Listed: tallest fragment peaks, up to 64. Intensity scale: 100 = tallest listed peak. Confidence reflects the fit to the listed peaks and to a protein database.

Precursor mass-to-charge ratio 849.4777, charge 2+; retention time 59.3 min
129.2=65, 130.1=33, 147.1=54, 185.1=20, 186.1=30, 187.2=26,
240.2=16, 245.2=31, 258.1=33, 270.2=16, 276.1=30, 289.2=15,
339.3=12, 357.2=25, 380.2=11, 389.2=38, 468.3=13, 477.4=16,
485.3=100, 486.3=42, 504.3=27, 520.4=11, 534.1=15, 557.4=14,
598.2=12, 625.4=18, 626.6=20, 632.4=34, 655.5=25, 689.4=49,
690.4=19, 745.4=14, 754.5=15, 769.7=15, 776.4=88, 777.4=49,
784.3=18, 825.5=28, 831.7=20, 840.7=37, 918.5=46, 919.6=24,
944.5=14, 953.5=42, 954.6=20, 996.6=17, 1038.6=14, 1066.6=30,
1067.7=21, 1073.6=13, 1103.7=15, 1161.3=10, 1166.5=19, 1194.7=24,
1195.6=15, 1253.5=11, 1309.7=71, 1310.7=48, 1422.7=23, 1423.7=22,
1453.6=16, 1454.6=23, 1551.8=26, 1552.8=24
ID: LRLLEEAQLQDLEK (prob. 99%)
Modifications: none
Chemical formula: C74H128N20O25
Precursor mass error: +2.9 ppm
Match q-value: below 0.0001
From protein: Midasin (MDN1, Q9NU22)
Taxon: Homo sapiens
Residues the ladder does not order: L1-R2, L3-E5
Annotated peaks: 147.1 is y1; 276.1 is y2; 389.2 is y3; 504.3 is y4; 632.4 is y5; 745.4 is y6; 944.5 is y8; 1073.6 is y9; 270.2 is b2; 625.4 is b5; 754.5 is b6; 825.5 is b7; 953.5 is b8; 477.4 is b8(2+); 1066.6 is b9; 1194.7 is b10; 1309.7 is b11; 655.5 is b11(2+); 1422.7 is b12; 1551.8 is b13; 776.4 is b13(2+); 129.2 is y1-H2O; 258.1 is y2-H2O; 1038.6 is a9; 468.3 is a4 or b8-H2O(2+); 840.7 is precursor-H2O(2+); 954.6 is b8+i; 1067.7 is b9+i; 1195.6 is b10+i; 1310.7 is b11+i; 1423.7 is b12+i; 1552.8 is b13+i

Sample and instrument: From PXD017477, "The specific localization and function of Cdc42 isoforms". Organism(s): Homo sapiens. The study asks whether the two splice isoforms of CDC42, the ubiquitous (CDC42u) and the brain isoform (CDC42b), bind different partners. GFP-tagged constitutively active forms of each isoform, and a GFP-only control, were expressed in HEK cells and pulled down with GFP-Trap beads. Co-precipitated proteins were identified by LC-MS/MS with 4 replicates per condition. Sample details: strain: HEK; material: cell lysate; extract: GFP-Trap immunoprecipitation, on-bead trypsin/LysC digest; time: 2 days after transfection. Protease: trypsin. Run on Orbitrap Fusion, fragmented with HCD. Fragment masses are of low resolution, good to about 0.5 m/z.